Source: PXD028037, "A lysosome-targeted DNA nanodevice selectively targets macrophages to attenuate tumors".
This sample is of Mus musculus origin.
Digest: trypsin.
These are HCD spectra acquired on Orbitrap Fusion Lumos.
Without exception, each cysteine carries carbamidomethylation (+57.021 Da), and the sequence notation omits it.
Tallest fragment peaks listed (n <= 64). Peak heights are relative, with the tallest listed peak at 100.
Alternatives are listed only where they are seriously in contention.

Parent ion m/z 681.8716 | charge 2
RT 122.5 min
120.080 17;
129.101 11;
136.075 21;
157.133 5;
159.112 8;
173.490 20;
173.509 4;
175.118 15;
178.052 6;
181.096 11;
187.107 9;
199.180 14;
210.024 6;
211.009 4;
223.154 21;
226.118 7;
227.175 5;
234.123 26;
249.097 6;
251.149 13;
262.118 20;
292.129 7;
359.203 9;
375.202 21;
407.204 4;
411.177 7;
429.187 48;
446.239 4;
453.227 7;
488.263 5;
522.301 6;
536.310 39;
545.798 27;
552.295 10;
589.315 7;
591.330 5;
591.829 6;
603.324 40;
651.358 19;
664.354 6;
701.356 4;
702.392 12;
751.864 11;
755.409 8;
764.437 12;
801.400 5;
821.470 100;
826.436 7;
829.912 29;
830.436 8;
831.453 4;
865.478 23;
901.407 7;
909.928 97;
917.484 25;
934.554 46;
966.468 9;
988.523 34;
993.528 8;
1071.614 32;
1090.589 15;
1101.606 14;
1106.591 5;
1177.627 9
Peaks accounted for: y1 (175.118) | y3 (453.227) | y4 (552.295) | y5 (651.358) | y7 (821.470) | y8 (934.554) | y9 (1071.614) | y9^2 (536.310) | b2 (292.129) | b3 (429.187) | y10-NH3^2 (591.829) | b3-H2O (411.177) | Imm-F (120.080) | Imm-Y (136.075)
Likeliest peptide: YQHIGLVVMFR [confident, 99%]
Modified residues: none | Calculated monoisotopic mass: 1361.7278 Da | Precursor error: +0.6 ppm | Explained intensity: 36% | Bond coverage: 7 of 10 | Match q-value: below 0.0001 | Order not fixed by the main ion series: Y1-Q2, G5-L6, M9-F10
Likely co-fragmented peptide: NFLASQVPFPSR/2 at m/z 681.86, with b2 (262.118) | y3 (359.203) | b3 (375.202) | b4 (446.239) | y5 (603.324) | y6 (702.392) | y8 (917.484) | y9 (988.523) | y10 (1101.606)